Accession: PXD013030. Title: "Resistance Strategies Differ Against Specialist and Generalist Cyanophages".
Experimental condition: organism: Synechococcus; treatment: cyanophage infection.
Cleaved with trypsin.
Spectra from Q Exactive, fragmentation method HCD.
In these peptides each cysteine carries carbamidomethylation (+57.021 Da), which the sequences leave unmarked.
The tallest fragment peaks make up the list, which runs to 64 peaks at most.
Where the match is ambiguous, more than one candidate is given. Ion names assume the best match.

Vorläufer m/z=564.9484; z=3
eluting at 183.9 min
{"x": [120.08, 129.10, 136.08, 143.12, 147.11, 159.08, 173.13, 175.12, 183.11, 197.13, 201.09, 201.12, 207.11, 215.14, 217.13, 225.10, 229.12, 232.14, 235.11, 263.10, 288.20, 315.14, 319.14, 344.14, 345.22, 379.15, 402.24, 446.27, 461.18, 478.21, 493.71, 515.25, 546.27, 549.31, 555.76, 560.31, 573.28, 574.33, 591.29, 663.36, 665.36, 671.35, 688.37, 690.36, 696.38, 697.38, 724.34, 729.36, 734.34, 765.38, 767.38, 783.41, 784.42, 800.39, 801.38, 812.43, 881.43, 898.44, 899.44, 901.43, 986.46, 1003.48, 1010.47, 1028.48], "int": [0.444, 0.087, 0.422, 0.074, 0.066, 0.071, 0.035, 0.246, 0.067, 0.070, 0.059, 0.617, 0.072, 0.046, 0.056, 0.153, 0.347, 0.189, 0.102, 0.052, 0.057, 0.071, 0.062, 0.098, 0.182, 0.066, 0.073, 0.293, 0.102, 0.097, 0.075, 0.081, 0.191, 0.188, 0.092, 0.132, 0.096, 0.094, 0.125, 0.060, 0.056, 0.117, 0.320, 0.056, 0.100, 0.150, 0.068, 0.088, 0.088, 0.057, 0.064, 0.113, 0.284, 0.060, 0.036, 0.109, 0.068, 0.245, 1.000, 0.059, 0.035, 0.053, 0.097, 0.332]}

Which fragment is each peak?
immonium Y 136.08 | y1 175.12 | y2 232.14 | b2 315.14 | y3 345.22 | y4 446.27 | b3-NH3 461.18 | b3 478.21 | b4-H2O 573.28 | y5 574.33 | b4 591.29 | y6-NH3 671.35 | y6 688.37 | b5 690.36 | y7-NH3 800.39 | y9-NH3 986.46 | y9 1003.48

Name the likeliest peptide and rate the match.
QWYLVDAENQTLGR
Chance of being right: 99%

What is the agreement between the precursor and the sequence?
theoretical_mz=564.9495; error=-2.0 ppm.